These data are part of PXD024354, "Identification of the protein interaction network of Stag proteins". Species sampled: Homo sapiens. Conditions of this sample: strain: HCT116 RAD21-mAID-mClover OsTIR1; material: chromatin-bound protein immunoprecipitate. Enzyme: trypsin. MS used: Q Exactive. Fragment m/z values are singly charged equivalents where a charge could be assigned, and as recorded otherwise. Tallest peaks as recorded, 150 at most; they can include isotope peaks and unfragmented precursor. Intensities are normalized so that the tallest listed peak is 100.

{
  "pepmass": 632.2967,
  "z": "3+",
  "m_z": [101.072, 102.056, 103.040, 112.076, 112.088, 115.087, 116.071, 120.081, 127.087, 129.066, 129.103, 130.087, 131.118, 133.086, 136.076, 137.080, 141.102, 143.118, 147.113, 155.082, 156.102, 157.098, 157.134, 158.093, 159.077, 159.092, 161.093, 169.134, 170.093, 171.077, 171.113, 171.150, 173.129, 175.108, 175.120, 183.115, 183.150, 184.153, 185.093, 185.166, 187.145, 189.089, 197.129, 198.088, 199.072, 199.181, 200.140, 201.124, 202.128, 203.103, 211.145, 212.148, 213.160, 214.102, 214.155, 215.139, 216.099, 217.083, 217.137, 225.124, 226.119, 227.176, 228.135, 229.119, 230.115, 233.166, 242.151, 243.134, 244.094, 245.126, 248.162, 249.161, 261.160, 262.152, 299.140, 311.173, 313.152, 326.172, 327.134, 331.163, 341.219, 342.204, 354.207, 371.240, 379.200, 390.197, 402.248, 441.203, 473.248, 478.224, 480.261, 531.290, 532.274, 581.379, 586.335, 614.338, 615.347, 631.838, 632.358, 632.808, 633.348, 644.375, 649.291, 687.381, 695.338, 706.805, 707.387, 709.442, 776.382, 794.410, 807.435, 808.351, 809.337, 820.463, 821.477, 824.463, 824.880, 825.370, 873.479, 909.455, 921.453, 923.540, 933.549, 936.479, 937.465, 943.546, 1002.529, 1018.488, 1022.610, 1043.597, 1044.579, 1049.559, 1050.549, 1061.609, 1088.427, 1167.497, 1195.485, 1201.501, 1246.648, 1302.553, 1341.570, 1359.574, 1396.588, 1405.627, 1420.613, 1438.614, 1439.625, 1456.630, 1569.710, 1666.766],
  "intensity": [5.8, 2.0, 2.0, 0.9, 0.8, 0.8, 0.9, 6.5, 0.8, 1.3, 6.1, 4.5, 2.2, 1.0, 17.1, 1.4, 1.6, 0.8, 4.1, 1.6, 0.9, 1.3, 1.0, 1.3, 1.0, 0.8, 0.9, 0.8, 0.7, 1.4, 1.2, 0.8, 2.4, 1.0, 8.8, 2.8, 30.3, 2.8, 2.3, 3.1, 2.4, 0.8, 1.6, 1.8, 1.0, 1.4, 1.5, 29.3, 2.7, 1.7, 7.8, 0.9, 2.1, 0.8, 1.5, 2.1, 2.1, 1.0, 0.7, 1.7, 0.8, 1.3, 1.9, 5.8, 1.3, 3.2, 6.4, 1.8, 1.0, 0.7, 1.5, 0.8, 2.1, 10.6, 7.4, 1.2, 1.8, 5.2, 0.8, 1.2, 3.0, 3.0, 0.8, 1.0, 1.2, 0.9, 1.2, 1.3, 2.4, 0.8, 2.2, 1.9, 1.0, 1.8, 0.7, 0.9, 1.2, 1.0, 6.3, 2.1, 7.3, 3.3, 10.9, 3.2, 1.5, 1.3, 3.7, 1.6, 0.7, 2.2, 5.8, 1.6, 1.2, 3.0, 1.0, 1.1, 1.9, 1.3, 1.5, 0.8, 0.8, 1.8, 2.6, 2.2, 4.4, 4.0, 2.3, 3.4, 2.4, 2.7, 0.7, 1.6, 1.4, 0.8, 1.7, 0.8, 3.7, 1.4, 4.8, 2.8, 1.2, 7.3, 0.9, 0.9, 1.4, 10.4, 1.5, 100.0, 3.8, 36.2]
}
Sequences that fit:
* DLPIPGTISSAGDGNSESR, carrying a sodium ion in place of a proton (+21.982 Da) at an undetermined site (confidence 0.90)
Taxon: Homo sapiens | Measured neutral mass: 1893.868 Da
Marked peaks:
  101.072 internal AG-CO
  102.056 imm. E
  112.088 imm. R-NH3
  127.087 internal PG-CO
  129.066 internal AG
  155.082 internal PG
  158.093 y1-NH3
  159.077 internal GT
  175.120 y1
  183.150 internal LP-CO
  184.153 internal LP-CO+i
  187.145 internal TI-CO
  189.089 internal SE-CO
  197.129 internal TI-H2O
  198.088 internal SAG-H2O
  199.072 internal SE-H2O
  201.124 a2
  202.128 a2+i
  211.145 internal LP
  212.148 internal LP+i
  215.139 internal TI
  216.099 internal SAG
  217.083 internal SE
  229.119 b2
  245.126 y2-NH3
  262.152 y2
  326.172 b3
  478.224 y4
  649.291 y6
  824.880 y17-H2O^2
  825.370 y17-NH3^2
  1088.427 y11
  1201.501 y12
  1302.553 y13
  1341.570 y14-H2O
  1359.574 y14
  1438.614 y15-H2O
  1439.625 y15-H2O+i
  1456.630 y15
  1569.710 y16
  1666.766 y17